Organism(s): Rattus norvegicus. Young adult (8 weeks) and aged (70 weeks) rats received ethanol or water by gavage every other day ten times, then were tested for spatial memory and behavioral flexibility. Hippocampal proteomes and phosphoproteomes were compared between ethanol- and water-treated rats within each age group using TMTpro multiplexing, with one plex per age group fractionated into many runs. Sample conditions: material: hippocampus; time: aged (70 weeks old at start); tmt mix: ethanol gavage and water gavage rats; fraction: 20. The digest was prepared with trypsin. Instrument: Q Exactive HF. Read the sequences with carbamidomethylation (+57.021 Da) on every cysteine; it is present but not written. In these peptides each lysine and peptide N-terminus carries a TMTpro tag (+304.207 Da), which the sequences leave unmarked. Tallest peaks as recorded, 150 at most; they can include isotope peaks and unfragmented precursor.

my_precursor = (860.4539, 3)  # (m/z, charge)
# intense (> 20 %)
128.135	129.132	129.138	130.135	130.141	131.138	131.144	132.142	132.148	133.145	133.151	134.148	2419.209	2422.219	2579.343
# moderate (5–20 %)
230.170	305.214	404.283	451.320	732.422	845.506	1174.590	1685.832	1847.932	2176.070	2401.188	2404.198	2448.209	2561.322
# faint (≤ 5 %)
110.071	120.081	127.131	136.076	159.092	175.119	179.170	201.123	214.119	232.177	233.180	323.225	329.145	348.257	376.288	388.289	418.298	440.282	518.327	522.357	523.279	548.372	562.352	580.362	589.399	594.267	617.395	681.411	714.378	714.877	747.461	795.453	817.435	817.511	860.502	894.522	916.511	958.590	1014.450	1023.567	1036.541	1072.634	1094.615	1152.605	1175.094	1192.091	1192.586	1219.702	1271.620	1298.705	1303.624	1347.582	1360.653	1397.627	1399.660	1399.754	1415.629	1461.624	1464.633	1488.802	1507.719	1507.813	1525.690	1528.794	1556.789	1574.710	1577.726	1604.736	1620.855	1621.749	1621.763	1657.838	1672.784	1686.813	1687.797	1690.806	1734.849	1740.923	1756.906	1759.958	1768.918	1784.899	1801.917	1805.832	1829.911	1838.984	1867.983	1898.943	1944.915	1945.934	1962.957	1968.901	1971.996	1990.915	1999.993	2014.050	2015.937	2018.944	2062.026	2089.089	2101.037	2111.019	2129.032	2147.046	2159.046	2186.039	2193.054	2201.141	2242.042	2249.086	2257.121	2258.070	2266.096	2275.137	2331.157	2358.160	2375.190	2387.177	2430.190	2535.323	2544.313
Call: VNVDIINFGEEEVNTEK + a sodium ion in place of a proton (+21.982 Da) (site open)
Estimated probability: 90%
Protein match: 26S proteasome non-ATPase regulatory subunit 4 (Psmd4, A6K2U1)
Location: 136-152
Species: Rattus norvegicus
Precursor neutral mass: 2578.340 Da
Peaks accounted for: Imm-F 120.081 | reporter ion 127.131 | reporter ion 128.135 | reporter ion 129.132 | reporter ion 129.138 | reporter ion 130.135 | reporter ion 130.141 | reporter ion 131.138 | reporter ion 131.144 | reporter ion 132.142 | reporter ion 132.148 | reporter ion 133.145 | reporter ion 133.151 | reporter ion 134.148 | cleaved tag 305.214 | internal NVD 329.145 | a1 376.288 | b1 404.283 | y1 451.320 | b2 518.327 | y2-H2O 562.352 | y2 580.362 | a3 589.399 | b3 617.395 | y3 681.411 | b4 732.422 | y4 795.453 | a5 817.511 | b5 845.506 | y5 894.522 | b6 958.590 | y6 1023.567 | b7 1072.634 | y7 1152.605 | b8 1219.702 | y8 1303.624 | y9 1360.653 | y10 1507.719 | a11 1528.794 | b11 1556.789 | y11-NH3 1604.736 | y11 1621.763 | a12 1657.838 | b12 1685.832 | y12 1734.849 | a13 1756.906 | b13 1784.899 | y13-H2O 1829.911 | y13 1847.932 | b14 1898.943 | y14 1962.957 | a15 1971.996 | b15 1999.993 | y15 2062.026 | a16 2101.037 | b16-H2O 2111.019 | b16 2129.032 | y16-NH3 2159.046 | y16 2176.070 | p 2579.343